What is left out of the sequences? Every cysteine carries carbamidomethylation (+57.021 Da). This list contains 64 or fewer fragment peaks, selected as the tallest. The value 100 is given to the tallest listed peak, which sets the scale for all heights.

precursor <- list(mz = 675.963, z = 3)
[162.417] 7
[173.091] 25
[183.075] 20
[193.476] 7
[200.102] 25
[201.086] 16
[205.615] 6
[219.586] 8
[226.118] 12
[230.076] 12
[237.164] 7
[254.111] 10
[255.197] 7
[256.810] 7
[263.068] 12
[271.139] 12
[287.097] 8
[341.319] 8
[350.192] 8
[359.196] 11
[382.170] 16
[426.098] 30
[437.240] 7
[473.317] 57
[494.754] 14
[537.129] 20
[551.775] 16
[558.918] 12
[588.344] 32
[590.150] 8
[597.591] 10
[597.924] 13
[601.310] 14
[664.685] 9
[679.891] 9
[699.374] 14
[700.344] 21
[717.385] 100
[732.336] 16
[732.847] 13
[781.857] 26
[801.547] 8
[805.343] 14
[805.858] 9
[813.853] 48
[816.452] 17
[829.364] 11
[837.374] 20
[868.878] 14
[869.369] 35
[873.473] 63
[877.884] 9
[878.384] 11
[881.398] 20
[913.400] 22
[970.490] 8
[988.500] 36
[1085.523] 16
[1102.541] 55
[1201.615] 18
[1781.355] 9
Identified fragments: 717.385 -> y6; 873.473 -> y8; 473.317 -> y4; 1102.541 -> y10; 813.853 -> y14²⁺; 988.500 -> y9; 869.369 -> y15-NH3²⁺; 588.344 -> y5; 426.098 -> internal M(diox)DM(ox); 781.857 -> y14-CH4SO²⁺; 173.091 -> a2; 200.102 -> internal AQ; 913.400 -> y16²⁺; 700.344 -> y13-CH4SO²⁺; 881.398 -> y16-CH4SO²⁺; 183.075 -> b2-H2O; 1201.615 -> y11; 816.452 -> y7; 382.170 -> b4-H2O; 732.336 -> y13²⁺; 551.775 -> y10²⁺; 1085.523 -> y10-NH3; 201.086 -> b2; 868.878 -> y15-H2O²⁺; 494.754 -> y9²⁺; 805.343 -> y14-NH3²⁺; 601.310 -> y11²⁺; 699.374 -> y6-H2O; 263.068 -> internal DM(ox); 230.076 -> internal ND; 271.139 -> internal AAQ; 359.196 -> y6²⁺; 878.384 -> y15²⁺ M+1; 254.111 -> b3-H2O; 877.884 -> y15²⁺; 970.490 -> y9-H2O; 350.192 -> y6-H2O²⁺; 287.097 -> internal NDG; 237.164 -> y4²⁺; 437.240 -> y8²⁺
Matches:
- EAAQM(diox)DM(ox)VNDGVEDLRGK, 90%
Molecular formula: C79H132N24O34S2; Theoretical neutral mass: 2024.8779 Da; Bonds covered: 12 of 17; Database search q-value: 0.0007; Stretches of unproven order: E1-A2, D6-M7, L15-K18

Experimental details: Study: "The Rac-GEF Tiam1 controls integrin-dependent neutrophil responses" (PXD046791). Origin (species): Mus musculus. Enzyme used for proteolysis: trypsin. Tandem mass spectra were obtained on Orbitrap Fusion Lumos by means of HCD fragmentation.